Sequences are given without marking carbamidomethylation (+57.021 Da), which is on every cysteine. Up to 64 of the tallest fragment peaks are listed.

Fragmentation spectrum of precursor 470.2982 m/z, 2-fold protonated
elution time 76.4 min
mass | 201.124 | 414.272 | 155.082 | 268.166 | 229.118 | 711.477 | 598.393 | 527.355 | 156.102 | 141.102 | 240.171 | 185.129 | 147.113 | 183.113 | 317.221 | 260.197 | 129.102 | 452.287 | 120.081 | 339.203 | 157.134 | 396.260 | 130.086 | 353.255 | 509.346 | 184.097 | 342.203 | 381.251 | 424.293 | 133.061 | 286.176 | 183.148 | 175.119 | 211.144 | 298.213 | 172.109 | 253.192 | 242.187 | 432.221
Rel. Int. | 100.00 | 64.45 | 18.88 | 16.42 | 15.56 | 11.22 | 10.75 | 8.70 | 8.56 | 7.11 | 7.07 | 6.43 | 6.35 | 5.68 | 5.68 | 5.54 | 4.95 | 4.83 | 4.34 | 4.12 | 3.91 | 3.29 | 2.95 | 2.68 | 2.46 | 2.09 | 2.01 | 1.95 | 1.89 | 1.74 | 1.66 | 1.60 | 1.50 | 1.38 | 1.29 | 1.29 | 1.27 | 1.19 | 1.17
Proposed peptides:
- DILALPGIK, 99%
Mods: none | Share of listed intensity explained: 84% | Bonds covered: 7 of 8 | Measured neutral mass: 938.582 Da
Marked peaks: y1 = 147.113, y2 = 260.197, y3 = 317.221, y4 = 414.272, y5 = 527.355, y6 = 598.393, y7 = 711.477, b2 = 229.118, b3 = 342.203, y1-H2O = 129.102, y1-NH3 = 130.086, y2-H2O = 242.187, y4-H2O = 396.260, a2 = 201.124, int. PG = 155.082, int. LA-CO = 157.134, int. LP-CO = 183.148, int. LA = 185.129, int. LP = 211.144, int. LPG = 268.166, int. ILA = 298.213, int. ALPG = 339.203, int. LPGI = 381.251

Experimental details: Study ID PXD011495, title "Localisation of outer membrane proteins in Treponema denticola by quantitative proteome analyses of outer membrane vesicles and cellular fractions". Species of origin: Treponema denticola ATCC 35405. Recorded for this sample: strain: ATCC 35405. Protease: trypsin. Setup: Q Exactive, HCD.